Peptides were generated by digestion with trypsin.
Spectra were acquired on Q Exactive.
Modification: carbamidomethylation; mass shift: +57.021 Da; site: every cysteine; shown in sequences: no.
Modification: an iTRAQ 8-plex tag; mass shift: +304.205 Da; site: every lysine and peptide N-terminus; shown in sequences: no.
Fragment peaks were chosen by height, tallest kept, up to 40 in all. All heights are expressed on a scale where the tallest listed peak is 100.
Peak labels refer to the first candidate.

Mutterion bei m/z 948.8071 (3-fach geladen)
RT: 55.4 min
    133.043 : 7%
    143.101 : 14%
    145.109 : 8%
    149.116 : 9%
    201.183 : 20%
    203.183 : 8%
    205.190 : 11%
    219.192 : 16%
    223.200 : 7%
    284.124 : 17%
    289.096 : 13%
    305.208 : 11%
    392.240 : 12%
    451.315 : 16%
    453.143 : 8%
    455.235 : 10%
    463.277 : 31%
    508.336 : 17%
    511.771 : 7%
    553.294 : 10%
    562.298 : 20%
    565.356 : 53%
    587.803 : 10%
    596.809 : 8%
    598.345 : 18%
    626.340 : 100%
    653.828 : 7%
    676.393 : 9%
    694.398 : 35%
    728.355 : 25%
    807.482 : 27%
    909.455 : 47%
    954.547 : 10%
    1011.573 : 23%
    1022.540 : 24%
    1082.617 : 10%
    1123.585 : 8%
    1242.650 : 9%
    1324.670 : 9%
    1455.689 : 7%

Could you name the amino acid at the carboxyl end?
That is lysine (K).

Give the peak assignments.
133.043  imm C(cam)
284.124  int PGE
289.096  int CAG
305.208  cleaved tag
392.240  b1
451.315  y1
463.277  b2
508.336  y2
565.356  y3
598.345  a3
626.340  b3
676.393  y4-H2O
694.398  y4
807.482  y5
909.455  b6
954.547  y6
1011.573  y7
1022.540  b7
1082.617  y8
1123.585  b8
1324.670  b10
1455.689  b11

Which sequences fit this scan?
SAYPGEITSNMFCAGFLEGGK (confident, 99%)

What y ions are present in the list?
y1, y2, y3, y4, y5, y6, y7 and y8.

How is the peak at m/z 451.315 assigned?
The annotation at m/z 451.315 is y1, which stands for the last residue (K), charge 1+.

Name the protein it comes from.
trypsin (A0A219KP13), residues 166 to 186.

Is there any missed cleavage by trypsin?
Missed sites: 0.